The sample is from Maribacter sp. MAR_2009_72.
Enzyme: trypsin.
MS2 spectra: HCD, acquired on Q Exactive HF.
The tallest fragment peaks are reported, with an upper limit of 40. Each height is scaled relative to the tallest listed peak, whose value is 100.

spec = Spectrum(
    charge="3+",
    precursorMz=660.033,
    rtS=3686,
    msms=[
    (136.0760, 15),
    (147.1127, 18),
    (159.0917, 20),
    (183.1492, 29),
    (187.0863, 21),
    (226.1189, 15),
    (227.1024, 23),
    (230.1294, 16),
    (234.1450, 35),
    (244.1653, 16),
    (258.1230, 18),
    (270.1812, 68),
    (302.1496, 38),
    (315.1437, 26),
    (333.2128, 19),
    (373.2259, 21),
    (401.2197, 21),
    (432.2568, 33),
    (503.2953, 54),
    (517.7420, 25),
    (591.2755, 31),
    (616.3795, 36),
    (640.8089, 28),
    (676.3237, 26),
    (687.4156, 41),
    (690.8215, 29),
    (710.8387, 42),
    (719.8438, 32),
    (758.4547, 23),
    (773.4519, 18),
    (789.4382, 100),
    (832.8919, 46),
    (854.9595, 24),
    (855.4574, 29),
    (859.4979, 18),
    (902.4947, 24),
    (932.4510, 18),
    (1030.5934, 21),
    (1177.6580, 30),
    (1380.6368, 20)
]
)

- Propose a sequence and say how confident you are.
  VGIMPGFVFKEGNVGIVSK 99%

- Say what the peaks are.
  y1	147.1127
y2	234.1450
b3	270.1812
internal PGF	302.1496
y3	333.2128
a4	373.2259
b4	401.2197
y8	773.4519
y15++	789.4382
y16++	854.9595
y16++ 13C	855.4574
y9	902.4947
y10	1030.5934
y11	1177.6580

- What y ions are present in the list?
  y1, y2, y3, y8, y9, y10, y11, y15 and y16.